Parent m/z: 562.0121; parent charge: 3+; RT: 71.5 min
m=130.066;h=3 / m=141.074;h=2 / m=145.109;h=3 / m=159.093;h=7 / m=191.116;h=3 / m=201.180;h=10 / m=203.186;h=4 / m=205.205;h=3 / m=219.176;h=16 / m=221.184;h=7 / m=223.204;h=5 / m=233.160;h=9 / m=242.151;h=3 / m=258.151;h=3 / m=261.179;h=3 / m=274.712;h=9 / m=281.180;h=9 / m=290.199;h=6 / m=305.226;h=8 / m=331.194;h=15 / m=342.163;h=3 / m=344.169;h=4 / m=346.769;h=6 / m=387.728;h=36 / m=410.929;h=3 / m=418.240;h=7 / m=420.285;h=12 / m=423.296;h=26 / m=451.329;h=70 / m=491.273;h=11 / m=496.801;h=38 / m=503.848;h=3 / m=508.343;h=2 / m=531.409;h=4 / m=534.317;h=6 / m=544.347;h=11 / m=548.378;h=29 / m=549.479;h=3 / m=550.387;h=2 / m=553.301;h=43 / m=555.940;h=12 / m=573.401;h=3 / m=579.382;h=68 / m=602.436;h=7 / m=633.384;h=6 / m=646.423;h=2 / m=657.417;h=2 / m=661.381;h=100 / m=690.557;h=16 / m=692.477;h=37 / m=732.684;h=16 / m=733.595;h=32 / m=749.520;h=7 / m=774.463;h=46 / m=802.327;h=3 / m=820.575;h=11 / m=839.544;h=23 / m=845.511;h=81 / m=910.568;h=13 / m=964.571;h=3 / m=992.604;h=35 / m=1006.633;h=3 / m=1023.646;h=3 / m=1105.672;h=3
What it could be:
1) [+304.2054]-DAAVIAFLQK[+304.2054] - 0.50
2) [+304.2054]-DAAVLAFLQK[+304.2054] - 0.50
Mass alone cannot separate the I and L versions.
Neutral mass: 1683.014 Da
Peak annotations (best match): 661.38 b4, 845.51 b6, 451.33 y1, 579.38 y2, 774.46 b5, 692.48 y3, 992.60 b7, 839.54 y4, 910.57 y5, 420.29 y4^2, 491.27 b2, 290.20 y2^2, 633.38 a4, 534.32 a3, 1023.65 y6, 242.15 int LQ, 1006.63 y6-NH3, 1105.67 b8

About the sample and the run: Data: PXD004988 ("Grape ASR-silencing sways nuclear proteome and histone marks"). Origin (species): Vitis vinifera. Experimental condition: strain: 41B embryogenic cell line; material: nuclei of embryogenic suspension cells; medium: half-strength MS medium with glycerol, maltose and naphthoxyacetic acid; extract: NaCl fraction (nucleosolic proteins); itraq mix: wild type (4 channels) and VvMSA-RNAi (4 channels). Proteins were cut into peptides with trypsin. Instrument | LTQ Orbitrap Velos.